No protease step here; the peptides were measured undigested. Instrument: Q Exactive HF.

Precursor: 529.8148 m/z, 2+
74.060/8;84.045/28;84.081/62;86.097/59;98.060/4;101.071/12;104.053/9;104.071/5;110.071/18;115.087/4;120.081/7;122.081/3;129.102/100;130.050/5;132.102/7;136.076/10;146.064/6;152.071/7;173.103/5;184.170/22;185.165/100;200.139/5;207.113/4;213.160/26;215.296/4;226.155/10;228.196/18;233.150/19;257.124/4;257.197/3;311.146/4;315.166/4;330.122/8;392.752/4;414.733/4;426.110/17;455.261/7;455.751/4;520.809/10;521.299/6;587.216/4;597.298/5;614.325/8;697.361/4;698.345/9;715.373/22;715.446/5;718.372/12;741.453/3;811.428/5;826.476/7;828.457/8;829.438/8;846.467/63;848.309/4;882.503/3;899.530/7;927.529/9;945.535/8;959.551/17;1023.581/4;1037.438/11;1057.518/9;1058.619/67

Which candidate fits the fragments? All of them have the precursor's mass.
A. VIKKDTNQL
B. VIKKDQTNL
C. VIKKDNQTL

Pick C, VIKKDNQTL.

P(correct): 0.99
Annotation:
132.102,y1 +L
233.150,y2 +T
718.372,y6
846.467,y7 +K
959.551,y8 +I
213.160,b2 +VI
826.476,b7
927.529,b8 +T
828.457,y7-H2O
829.438,y7-NH3
414.733,y7-H2O++
455.261,b8-H2O++
455.751,b8-NH3++
185.165,a2
899.530,a8
520.809,prec-H2O++
521.299,prec-NH3++
1058.619,prec
74.060,imm(T)
84.045,imm(Q-NH3)
84.081,imm(K-NH3)
86.097,imm(L/I)
101.071,imm(Q)